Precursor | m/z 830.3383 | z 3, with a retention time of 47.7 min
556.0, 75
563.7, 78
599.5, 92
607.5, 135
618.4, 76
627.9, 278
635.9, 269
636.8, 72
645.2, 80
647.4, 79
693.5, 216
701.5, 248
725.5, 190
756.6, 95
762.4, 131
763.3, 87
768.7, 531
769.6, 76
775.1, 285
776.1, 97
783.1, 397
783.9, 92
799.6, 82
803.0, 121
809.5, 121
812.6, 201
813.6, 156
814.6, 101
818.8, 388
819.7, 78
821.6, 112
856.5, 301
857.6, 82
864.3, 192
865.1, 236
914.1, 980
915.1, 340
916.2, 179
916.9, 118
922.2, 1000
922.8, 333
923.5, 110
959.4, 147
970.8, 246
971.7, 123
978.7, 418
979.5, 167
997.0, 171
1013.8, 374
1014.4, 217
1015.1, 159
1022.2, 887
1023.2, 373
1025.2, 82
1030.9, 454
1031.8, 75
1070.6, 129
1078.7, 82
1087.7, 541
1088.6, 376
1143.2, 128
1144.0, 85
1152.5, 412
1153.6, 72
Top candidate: GEEMSIDYYMGSPM(+15.99)ASEGHPER (likely, 65%); GEEMSIDYYM(+15.99)GSPMASEGHPER (long shot, 20%)
Neutral mass: 2487.993 Da
Peak labels, taking the likeliest candidate:
556.0, 75 <unknown>
563.7, 78 <y10++>
599.5, 92 <unknown>
607.5, 135 <y11++>
618.4, 76 <unknown>
627.9, 278 <unknown>
635.9, 269 <y12++>
636.8, 72 <unknown>
645.2, 80 <unknown>
647.4, 79 <b6>
693.5, 216 <unknown>
701.5, 248 <y13++>
725.5, 190 <unknown>
756.6, 95 <unknown>
762.4, 131 <b7 or y20-H2O+++>
763.3, 87 <unknown>
768.7, 531 <y20+++>
769.6, 76 <unknown>
775.1, 285 <unknown>
776.1, 97 <unknown>
783.1, 397 <y14++>
783.9, 92 <unknown>
799.6, 82 <unknown>
803.0, 121 <unknown>
809.5, 121 <unknown>
812.6, 201 <unknown>
813.6, 156 <unknown>
814.6, 101 <unknown>
818.8, 388 <unknown>
819.7, 78 <unknown>
821.6, 112 <unknown>
856.5, 301 <unknown>
857.6, 82 <unknown>
864.3, 192 <y15++ or y8-H2O>
865.1, 236 <unknown>
914.1, 980 <unknown>
915.1, 340 <unknown>
916.2, 179 <unknown>
916.9, 118 <unknown>
922.2, 1000 <y16++>
922.8, 333 <unknown>
923.5, 110 <unknown>
959.4, 147 <unknown>
970.8, 246 <unknown>
971.7, 123 <unknown>
978.7, 418 <y17++>
979.5, 167 <unknown>
997.0, 171 <unknown>
1013.8, 374 <unknown>
1014.4, 217 <unknown>
1015.1, 159 <unknown>
1022.2, 887 <y18++>
1023.2, 373 <unknown>
1025.2, 82 <unknown>
1030.9, 454 <unknown>
1031.8, 75 <unknown>
1070.6, 129 <unknown>
1078.7, 82 <unknown>
1087.7, 541 <y19++>
1088.6, 376 <unknown>
1143.2, 128 <unknown>
1144.0, 85 <unknown>
1152.5, 412 <unknown>
1153.6, 72 <unknown>

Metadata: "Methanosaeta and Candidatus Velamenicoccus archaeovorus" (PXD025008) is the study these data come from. The sample: run type: fraction series; organism: Methanosaeta and Candidatus Velamenicoccus archaeovorus (enrichment culture); material: cells; medium: methanogenic medium with limonene as carbon source; fraction: gel slice 10. Digestion: trypsin. Data were collected with CID fragmentation on LTQ Orbitrap Velos. Expect fragment mass errors of up to 0.5 m/z.